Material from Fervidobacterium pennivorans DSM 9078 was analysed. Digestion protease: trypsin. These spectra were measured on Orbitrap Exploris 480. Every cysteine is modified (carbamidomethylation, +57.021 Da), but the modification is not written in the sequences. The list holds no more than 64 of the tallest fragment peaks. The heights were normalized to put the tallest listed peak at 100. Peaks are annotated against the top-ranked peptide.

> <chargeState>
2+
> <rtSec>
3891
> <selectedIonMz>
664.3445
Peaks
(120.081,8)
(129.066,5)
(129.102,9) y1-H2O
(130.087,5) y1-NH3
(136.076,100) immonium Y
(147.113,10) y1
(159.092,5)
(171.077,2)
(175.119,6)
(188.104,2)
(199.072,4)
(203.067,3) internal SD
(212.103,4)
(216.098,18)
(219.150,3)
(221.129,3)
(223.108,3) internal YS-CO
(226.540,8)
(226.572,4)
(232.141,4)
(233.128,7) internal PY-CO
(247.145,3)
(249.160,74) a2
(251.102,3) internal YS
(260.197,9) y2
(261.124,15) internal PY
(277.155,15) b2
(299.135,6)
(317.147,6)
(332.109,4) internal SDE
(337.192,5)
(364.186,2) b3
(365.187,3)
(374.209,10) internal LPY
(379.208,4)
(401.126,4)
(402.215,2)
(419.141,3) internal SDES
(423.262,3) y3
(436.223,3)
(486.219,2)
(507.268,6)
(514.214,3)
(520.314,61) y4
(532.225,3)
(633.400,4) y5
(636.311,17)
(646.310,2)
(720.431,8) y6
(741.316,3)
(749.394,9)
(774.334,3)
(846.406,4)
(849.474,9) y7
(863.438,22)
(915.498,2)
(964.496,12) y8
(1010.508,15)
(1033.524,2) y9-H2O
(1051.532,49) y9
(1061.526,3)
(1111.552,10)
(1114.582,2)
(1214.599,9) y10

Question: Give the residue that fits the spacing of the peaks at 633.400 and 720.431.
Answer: The separation is 87.031, consistent with serine (S) at residue mass 87.032.

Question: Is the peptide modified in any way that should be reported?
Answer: None to report.

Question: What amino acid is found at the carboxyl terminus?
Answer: Lysine, written K.

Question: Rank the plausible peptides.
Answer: LYSDESLPYIK (confidence 99%)